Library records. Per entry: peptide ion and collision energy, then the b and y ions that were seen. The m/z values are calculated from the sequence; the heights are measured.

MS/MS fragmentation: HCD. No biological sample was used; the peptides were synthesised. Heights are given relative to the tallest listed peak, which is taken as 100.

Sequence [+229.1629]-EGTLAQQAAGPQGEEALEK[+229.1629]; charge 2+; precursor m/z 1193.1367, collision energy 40
(517.2819,100) b3|(376.2757,95) y1|
(630.3660,89) b4|(701.4031,83) b5|
(957.5203,77) b7|(829.4617,74) b6|
(505.3183,55) y2|(1028.5574,53) b8|
(359.2128,44) b1|(689.4395,43) y4|
(618.4024,38) y3|(1286.6790,31) y10|
(1004.5461,30) y7|(416.2343,26) b2|
(1099.5945,26) b9|(818.4821,25) y5|
(1229.6575,25) y9|(1156.6160,21) b10|
(1357.7161,18) y11|(1428.7532,11) y12|
(947.5247,8) y6|(1132.6047,6) y8|
(1381.7273,3) b12|(1556.8118,3) y13|
(1567.7914,2) b14|(1755.9075,2) y15

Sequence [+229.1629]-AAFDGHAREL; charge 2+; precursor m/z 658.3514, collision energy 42
(682.3631,100) y6|(691.3613,69) b5|
(634.3398,60) b4|(301.2073,33) b1|
(372.2444,25) b2|(414.7137,24) b6(2+)|
(519.3129,15) b3|(488.2827,11) y4|
(528.2828,9) b8(2+)|(450.2323,8) b7(2+)|
(1015.4955,8) y9|(417.2456,6) y3|
(828.4202,6) b6|(797.3900,5) y7|
(899.4573,5) b7|(132.1019,4) y1|
(944.4584,4) y8|(625.3416,3) y5

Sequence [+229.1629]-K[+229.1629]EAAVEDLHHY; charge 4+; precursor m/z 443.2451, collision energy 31
(429.7761,100) b4(2+)|(601.3451,44) b7(2+)|
(394.2575,43) b3(2+)|(479.3103,33) b5(2+)|
(319.1401,21) y2|(358.7390,16) b2(2+)|
(456.1990,11) y3|(684.3100,11) y5|
(543.8316,10) b6(2+)|(813.3526,8) y6|
(285.1452,7) y4(2+)|(657.8871,6) b8(2+)|
(569.2831,5) y4|(182.0812,4) y1|
(228.6031,2) y3(2+)|(294.2177,2) b1(2+)|
(342.6586,2) y5(2+)|(726.4166,2) b9(2+)|
(858.5449,2) b4|(1201.6829,2) b7|
(1314.7670,2) b8|(787.5078,1) b3|
(912.4210,1) y7

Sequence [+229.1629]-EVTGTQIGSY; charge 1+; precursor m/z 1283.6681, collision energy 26
(958.5406,100) b7|(845.4566,78) b6|
(1102.5941,36) b9|(1015.5621,32) b8|
(717.3980,30) b5|(559.3289,23) b3|
(458.2812,21) b2|(359.2128,11) b1|
(616.3503,11) b4|(826.3941,5) y8|
(925.4625,5) y9|(439.2187,1) y4

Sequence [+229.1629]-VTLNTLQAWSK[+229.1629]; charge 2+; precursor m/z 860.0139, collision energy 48
(430.2863,100) b2|(329.2386,60) b1|
(657.4133,38) b4|(543.3704,37) b3|
(463.3078,33) y2|(376.2757,23) y1|
(758.4610,18) b5|(649.3871,12) y3|
(720.4242,10) y4|(871.5450,8) b6|
(999.6036,6) b7|(1070.6407,2) b8

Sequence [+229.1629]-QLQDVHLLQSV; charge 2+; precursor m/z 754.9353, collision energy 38
(475.7665,100) b6(2+)|(813.4668,68) b5|
(714.3984,56) b4|(532.3085,25) b7(2+)|
(950.5257,11) b6|(588.8505,8) b8(2+)|
(358.2288,6) b1|(471.3128,5) b2|
(599.3714,5) b3|(652.8798,3) b9(2+)|
(1063.6097,3) b7|(118.0863,2) y1|
(696.4039,2) y6|(205.1183,1) y2|
(333.1768,1) y3|(1176.6938,1) b8

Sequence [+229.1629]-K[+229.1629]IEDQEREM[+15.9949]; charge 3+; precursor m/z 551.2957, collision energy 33
(472.7945,100) b4(2+)|(601.3451,28) b6(2+)|
(166.0532,23) y1|(415.2810,19) b3(2+)|
(536.8238,17) b5(2+)|(708.2981,16) y5|
(294.2177,15) b1(2+)|(350.7597,10) b2(2+)|
(451.1969,5) y3|(823.3251,4) y6|
(580.2396,3) y4|(295.0958,2) y2|
(952.3677,2) y7|(1065.4517,2) y8

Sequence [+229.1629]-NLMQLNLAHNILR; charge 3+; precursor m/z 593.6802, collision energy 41
(457.2972,100) b2|(588.3377,84) b3|
(716.3962,71) b4|(652.3889,41) y5|
(723.4260,39) y6|(344.2131,33) b1|
(515.3300,33) y4|(175.1190,28) y1|
(943.5233,19) b6|(326.6981,18) y5(2+)|
(829.4803,17) b5|(950.5530,17) y8|
(836.5101,15) y7|(401.2871,9) y3|
(288.2030,7) y2|(1063.6371,5) y9|
(362.2166,4) y6(2+)|(1056.6073,3) b7|
(1127.6444,2) b8|(1191.6957,2) y10|
(689.8768,1) b10(2+)

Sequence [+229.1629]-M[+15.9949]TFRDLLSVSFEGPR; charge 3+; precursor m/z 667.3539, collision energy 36
(329.1932,100) y3|(761.9042,75) y13(2+)|
(878.4366,58) y8|(692.3362,42) y6|
(175.1190,33) y1|(791.4046,25) y7|
(991.5208,25) y9|(1104.6047,25) y10|
(448.7285,17) b5(2+)|(605.3042,17) y5|
(812.4281,17) y14(2+)|(1219.6317,17) y11

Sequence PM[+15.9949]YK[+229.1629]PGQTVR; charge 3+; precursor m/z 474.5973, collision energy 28
(383.2120,100) b4(2+)|(657.3679,95) y6|
(589.3481,87) y8(2+)|(662.8658,36) y9(2+)|
(507.8165,28) y7(2+)|(245.0954,22) b2|
(408.1588,8) b3|(175.1190,7) y1|
(329.1876,7) y6(2+)|(560.3151,6) y5|
(460.2491,4) b6(2+)|(375.2350,2) y3|
(431.7383,2) b5(2+)|(524.2784,2) b7(2+)|
(574.8022,2) b8(2+)|(624.3364,2) b9(2+)|
(765.4167,2) b4|(503.2936,1) y4

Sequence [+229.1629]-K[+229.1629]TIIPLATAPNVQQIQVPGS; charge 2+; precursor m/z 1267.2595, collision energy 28
(1137.7012,100) b17(2+)|(1088.1669,71) b16(2+)|
(1024.1376,42) b15(2+)|(967.5956,37) b14(2+)|
(914.6439,27) b4|(1367.9026,22) b9|
(260.1241,14) y3|(903.5663,14) b13(2+)|
(839.5370,10) b12(2+)|(1296.8655,7) b8|
(1195.8179,6) b7|(359.1925,5) y4|
(1124.7808,5) b6|(790.0028,4) b11(2+)|
(801.5599,4) b3|(1166.6165,3) y11|
(1678.0668,3) b12|(487.2511,2) y5|
(587.4281,2) b1|(600.3351,1) y6|
(688.4758,1) b2|(1806.1254,1) b13

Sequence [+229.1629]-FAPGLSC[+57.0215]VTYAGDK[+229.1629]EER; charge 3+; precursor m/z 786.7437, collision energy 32
(395.7346,100) y4(2+)|(448.2757,75) b2|
(955.9776,72) y15(2+)|(377.2386,52) b1|
(304.1616,44) y2|(175.1190,35) y1|
(962.5104,28) y6|(991.4962,28) y16(2+)|
(715.4340,22) b5|(602.3500,19) b4|
(1028.0347,17) b15(2+)|(1092.5560,17) b16(2+)|
(802.4661,16) b6|(1033.5476,15) y7|
(1297.6586,14) y9|(790.4620,13) y4|
(963.5134,13) b14(2+)|(649.3329,12) y9(2+)|
(1196.6108,11) y8|(598.8091,10) y8(2+)|
(822.3984,10) y12(2+)|(1568.7616,9) b13|
(517.2774,8) y7(2+)|(778.8824,6) y11(2+)|
(907.4512,6) y14(2+)|(1061.5651,5) b8|
(1162.6128,5) b9|(1396.7133,5) b11|
(433.2041,4) y3|(453.2481,4) y5(2+)|
(878.9405,3) y13(2+)|(905.4890,3) y5|
(545.3285,2) b3|(1556.7576,2) y11|
(1643.7897,2) y12|(1325.6761,1) b10